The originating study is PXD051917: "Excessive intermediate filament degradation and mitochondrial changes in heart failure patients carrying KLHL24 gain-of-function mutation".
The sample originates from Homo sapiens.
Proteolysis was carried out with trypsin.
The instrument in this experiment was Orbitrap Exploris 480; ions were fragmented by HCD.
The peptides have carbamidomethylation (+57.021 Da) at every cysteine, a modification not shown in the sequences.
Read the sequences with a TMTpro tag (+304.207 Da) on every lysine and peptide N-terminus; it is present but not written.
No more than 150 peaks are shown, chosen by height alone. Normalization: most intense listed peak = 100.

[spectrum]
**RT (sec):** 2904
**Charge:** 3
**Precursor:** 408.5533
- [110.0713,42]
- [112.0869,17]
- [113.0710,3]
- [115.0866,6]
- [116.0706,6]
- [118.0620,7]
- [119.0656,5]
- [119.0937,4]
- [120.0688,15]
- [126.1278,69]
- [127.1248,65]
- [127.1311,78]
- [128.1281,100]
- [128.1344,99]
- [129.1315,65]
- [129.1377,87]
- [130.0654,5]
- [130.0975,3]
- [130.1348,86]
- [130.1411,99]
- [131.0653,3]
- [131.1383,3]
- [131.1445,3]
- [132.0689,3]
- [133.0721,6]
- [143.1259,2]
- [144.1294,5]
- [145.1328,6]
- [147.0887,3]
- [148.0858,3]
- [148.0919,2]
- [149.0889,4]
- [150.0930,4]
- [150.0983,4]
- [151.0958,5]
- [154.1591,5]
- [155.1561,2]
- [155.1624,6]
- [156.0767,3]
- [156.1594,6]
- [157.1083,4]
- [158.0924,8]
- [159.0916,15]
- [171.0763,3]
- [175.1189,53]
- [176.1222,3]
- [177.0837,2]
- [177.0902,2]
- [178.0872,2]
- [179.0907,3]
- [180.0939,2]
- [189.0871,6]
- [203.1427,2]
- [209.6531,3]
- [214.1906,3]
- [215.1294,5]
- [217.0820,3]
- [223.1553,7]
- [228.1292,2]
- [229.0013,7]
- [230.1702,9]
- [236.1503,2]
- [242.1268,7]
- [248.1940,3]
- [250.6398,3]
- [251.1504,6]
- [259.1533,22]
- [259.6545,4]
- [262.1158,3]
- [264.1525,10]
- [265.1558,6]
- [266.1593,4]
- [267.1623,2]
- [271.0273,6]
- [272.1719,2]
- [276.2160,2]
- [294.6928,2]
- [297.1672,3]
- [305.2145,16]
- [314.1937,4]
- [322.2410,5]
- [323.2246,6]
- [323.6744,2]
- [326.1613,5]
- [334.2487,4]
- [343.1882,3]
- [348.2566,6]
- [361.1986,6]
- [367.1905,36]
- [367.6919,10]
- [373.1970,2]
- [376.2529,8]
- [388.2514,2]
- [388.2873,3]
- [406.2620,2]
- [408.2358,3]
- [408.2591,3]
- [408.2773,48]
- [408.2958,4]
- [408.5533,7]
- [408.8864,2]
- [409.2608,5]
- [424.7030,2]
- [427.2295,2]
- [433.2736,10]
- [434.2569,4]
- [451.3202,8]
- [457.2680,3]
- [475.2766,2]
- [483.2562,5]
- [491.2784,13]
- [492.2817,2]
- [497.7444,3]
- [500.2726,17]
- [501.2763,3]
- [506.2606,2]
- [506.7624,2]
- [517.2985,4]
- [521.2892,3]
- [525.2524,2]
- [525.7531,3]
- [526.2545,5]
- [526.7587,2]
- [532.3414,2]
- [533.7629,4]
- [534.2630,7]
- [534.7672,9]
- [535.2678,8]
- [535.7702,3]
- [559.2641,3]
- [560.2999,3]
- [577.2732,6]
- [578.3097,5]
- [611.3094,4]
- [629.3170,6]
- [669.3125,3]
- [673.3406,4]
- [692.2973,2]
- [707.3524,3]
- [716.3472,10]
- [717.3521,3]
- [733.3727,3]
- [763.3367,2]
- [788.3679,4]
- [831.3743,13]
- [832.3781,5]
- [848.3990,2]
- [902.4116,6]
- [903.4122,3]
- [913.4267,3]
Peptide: ADSEWRR
Probability: 99%
Also possible: none
Modified residues: only the fixed ones
Calculated monoisotopic mass: 1222.6379 Da
Intensity explained: 68%
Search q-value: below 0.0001
Residues the ladder does not order: W5-R6
Peaks accounted for: 175.12: y1 +R | 517.30: y3 +WR | 259.15: y3^2 | 323.67: y4^2 +E | 733.37: y5 +S | 367.19: y5^2 | 848.40: y6 +D | 424.70: y6^2 | 376.25: b1 +A | 491.28: b2 +D | 578.31: b3 +S | 707.35: b4 +E | 157.11: y1-H2O | 158.09: y1-NH3 | 314.19: y2-NH3 | 500.27: y3-NH3 | 250.64: y3-NH3^2 | 629.32: y4-NH3 | 716.35: y5-NH3 | 831.37: y6-NH3 | 560.30: b3-H2O | 348.26: a1 | 408.55: precursor^3 | 559.26: int. SEWR | 112.09: imm. R-NH3 | 159.09: imm. W | 305.21: whole tag | 126.13: reporter | 127.12: reporter | 127.13: reporter | 128.13: reporter | 128.13: reporter | 129.13: reporter | 129.14: reporter | 130.13: reporter | 130.14: reporter | 131.14: reporter | 131.14: reporter | 176.12: y1 iso1 | 259.65: y3^2 iso1 | 367.69: y5^2 iso1 | 408.89: precursor^3 iso1 | 492.28: b2 iso1 | 501.28: y3-NH3 iso1 | 717.35: y5-NH3 iso1 | 832.38: y6-NH3 iso1